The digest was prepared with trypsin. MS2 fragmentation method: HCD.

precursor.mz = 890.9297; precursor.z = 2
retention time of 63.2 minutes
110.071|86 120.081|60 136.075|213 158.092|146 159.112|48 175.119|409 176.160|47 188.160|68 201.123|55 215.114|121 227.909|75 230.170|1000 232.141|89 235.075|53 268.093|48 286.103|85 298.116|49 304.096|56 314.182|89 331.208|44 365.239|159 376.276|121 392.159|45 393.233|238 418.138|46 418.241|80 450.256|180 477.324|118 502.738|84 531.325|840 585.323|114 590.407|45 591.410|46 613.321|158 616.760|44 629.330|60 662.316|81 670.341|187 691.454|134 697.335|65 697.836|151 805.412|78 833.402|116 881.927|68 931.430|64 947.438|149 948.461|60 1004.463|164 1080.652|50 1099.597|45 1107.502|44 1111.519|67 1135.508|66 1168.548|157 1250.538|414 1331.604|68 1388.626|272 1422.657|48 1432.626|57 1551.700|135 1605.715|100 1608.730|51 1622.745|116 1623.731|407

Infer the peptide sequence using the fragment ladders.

Precursor record: m/z 890.9297 | charge 2+ | neutral mass 1779.845 Da.

Starting from water plus a proton (19.018), the y series reads from the C-terminus:
y1 175.119: +156.101 = R
y2 232.141: +57.022 = G
y3 331.208: +99.067 = V
y4 418.241: +87.033 = S
y5 531.325: +113.084 = L/I
y? 948.461: +417.136 = an unresolved gap
y? 1111.519: +163.058 = Y
y? 1168.548: +57.029 = G
y? 1331.604: +163.056 = Y
y? 1388.626: +57.022 = G
Last y ion to MH+: 392.23 = Y with the terminal +229.16

The b ladder begins at 1.007 (a proton) and is read from the N-terminus:
b1 393.233: +392.226 = Y with the terminal +229.16
b2 450.256: +57.023 = G
b3 613.321: +163.065 = Y
b4 670.341: +57.020 = G
b5 833.402: +163.061 = Y
b6 947.438: +114.036 = N
b7 1004.463: +57.025 = G
b8 1135.508: +131.045 = M
b9 1250.538: +115.030 = D

The peptide in the match is (tmt)-YGYGYNGMDLSVGR, at 1779.845 Da by calculation. Telling L from I takes more than these masses.

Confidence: confident
Marked peaks: immonium Y 136.075, y1-NH3 158.092, y1 175.119, LS internal 201.123, y2-NH3 215.114, intact tag 230.170, y2 232.141, GMD internal 304.096, y3-NH3 314.182, y3 331.208, a1 365.239, GYNG internal 392.159, b1 393.233, NGMD internal 418.138, y4 418.241, b2 450.256, y5 531.325, a3 585.323, b3 613.321, y6-NH3 629.330, b4 670.341, a5 805.412, b5 833.402, p-H2O(2+) 881.927, y9-NH3 931.430, b6 947.438, y9 948.461, b7 1004.463, y10 1111.519, b8 1135.508, y11 1168.548, b9 1250.538, y12 1331.604, y13 1388.626